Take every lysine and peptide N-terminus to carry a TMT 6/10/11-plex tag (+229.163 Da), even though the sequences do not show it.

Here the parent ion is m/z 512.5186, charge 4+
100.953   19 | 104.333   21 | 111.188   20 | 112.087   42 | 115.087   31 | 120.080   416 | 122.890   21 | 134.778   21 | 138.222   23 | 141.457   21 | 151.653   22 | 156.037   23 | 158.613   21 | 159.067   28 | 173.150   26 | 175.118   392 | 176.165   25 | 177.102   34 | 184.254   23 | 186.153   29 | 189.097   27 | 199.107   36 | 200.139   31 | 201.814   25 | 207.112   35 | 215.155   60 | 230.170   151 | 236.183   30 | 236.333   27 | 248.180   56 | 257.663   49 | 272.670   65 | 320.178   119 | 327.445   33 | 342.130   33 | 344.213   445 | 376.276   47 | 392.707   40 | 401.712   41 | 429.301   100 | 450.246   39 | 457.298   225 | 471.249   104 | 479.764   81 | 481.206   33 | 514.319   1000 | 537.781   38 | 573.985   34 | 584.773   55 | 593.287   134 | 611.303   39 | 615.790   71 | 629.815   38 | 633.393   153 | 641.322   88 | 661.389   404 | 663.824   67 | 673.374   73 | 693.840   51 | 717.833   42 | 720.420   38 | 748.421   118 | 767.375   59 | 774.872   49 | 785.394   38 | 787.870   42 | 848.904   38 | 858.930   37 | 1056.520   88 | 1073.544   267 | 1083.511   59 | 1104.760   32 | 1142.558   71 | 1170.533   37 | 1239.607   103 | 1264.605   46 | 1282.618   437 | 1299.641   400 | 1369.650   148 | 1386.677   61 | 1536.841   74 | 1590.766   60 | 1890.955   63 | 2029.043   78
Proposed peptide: NLGFSPEDREENVRR
Est. probability: 0.99
Molecular formula: C83[13C]4H140N27[15N]O29; Protein: 3'-phosphoadenosine 5'-phosphosulfate synthase 1 (PAPSS1, A0A8C0TDV7); Observed mass: 2046.045 Da
Annotated peaks: b3 at 514.319, b1 at 344.213, y10-NH3 at 1282.618, immonium F at 120.080, b4 at 661.389, y10 at 1299.641, y1 at 175.118, y8 at 1073.544, b2 at 457.298, a4 at 633.393, cleaved tag at 230.170, y11-NH3 at 1369.650, y9-NH3²⁺ at 593.287, y7³⁺ at 320.178, b5 at 748.421, y7-NH3²⁺ at 471.249, a2 at 429.301, y8-NH3 at 1056.520, y10-H2O²⁺ at 641.322, y7²⁺ at 479.764, y5 at 673.374, y4²⁺ at 272.670, y11 at 1386.677, y13 at 1590.766, y12²⁺ at 767.375, y11²⁺ at 693.840, immonium R-NH3 at 112.087, y6²⁺ at 401.712, y6-H2O²⁺ at 392.707, y6-NH3 at 785.394, a5 at 720.420, b13²⁺ at 858.930, int. PED at 342.130

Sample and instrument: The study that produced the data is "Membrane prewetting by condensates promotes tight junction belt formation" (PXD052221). In terms of species, the sample is from Canis lupus familiaris. Sample conditions: strain: MDCK-II. The sample was digested using trypsin. Data acquired on Orbitrap Fusion Lumos.